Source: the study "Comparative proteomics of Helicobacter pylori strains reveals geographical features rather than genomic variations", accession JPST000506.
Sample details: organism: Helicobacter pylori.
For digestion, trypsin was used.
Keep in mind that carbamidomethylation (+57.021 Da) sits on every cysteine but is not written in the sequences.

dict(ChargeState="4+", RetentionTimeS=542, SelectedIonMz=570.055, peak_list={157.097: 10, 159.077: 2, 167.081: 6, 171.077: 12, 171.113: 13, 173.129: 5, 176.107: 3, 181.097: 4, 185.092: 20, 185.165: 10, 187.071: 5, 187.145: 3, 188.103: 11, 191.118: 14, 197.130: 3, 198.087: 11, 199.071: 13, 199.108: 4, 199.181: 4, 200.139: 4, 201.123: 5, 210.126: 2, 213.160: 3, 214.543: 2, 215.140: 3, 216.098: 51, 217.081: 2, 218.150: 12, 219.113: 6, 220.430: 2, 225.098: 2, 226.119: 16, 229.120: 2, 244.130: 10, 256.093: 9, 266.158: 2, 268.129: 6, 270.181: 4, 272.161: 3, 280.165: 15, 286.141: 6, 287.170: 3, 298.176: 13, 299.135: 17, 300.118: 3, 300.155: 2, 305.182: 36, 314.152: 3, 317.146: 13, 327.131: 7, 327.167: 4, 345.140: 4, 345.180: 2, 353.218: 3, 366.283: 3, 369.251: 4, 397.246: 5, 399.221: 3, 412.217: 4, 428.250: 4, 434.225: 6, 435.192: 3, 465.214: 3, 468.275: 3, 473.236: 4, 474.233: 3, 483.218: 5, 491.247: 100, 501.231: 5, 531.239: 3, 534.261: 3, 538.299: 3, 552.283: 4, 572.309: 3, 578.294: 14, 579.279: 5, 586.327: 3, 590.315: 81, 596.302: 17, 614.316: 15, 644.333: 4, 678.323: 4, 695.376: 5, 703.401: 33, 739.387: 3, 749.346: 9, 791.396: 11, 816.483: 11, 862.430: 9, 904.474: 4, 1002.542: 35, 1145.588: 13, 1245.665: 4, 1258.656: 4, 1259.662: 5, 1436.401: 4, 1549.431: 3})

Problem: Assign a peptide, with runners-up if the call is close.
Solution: NTTPSIVAFTDKGEILVGESAK
Assignment confidence: confident

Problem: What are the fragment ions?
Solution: [(157.097, "internal VG"), (159.077, "internal SA"), (167.081, "internal PS-H2O"), (171.113, "internal VA"), (181.097, "internal TP-H2O"), (185.092, "internal PS"), (185.165, "internal IV-CO"), (187.071, "internal GE"), (188.103, "a2"), (191.118, "internal AF-CO"), (198.087, "b2-H2O"), (199.071, "b2-NH3"), (199.108, "internal TP"), (200.139, "y2-H2O"), (201.123, "y2-NH3"), (213.160, "internal IV"), (216.098, "b2"), (217.081, "internal TD"), (218.150, "y2"), (219.113, "internal AF"), (244.130, "internal DK"), (268.129, "internal TPS-H2O"), (270.181, "internal LVG"), (280.165, "internal PSI-H2O"), (286.141, "internal TPS"), (287.170, "y3-H2O"), (298.176, "internal PSI"), (299.135, "b3-H2O"), (300.118, "b3-NH3"), (300.155, "internal TTP"), (305.182, "y3"), (317.146, "b3"), (327.167, "internal TDK-H2O"), (345.140, "internal GESA"), (345.180, "internal TDK"), (397.246, "internal PSIV"), (399.221, "internal TPSI"), (428.250, "internal KGEI"), (434.225, "y4"), (473.236, "y5-H2O"), (483.218, "b5-H2O"), (491.247, "y5"), (501.231, "b5"), (572.309, "y6-H2O"), (590.315, "y6"), (596.302, "b6-H2O"), (614.316, "b6"), (695.376, "b7-H2O"), (703.401, "y7"), (816.483, "y8"), (1002.542, "y10"), (1245.665, "y12")]

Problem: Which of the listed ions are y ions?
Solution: y2, y3, y4, y5, y6, y7, y8, y10 and y12.

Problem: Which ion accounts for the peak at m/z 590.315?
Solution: m/z 590.315 = y6; the last 6 residues (VGESAK), charge 1+.

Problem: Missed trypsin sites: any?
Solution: Yes, 1; the enzyme did not cut after K12.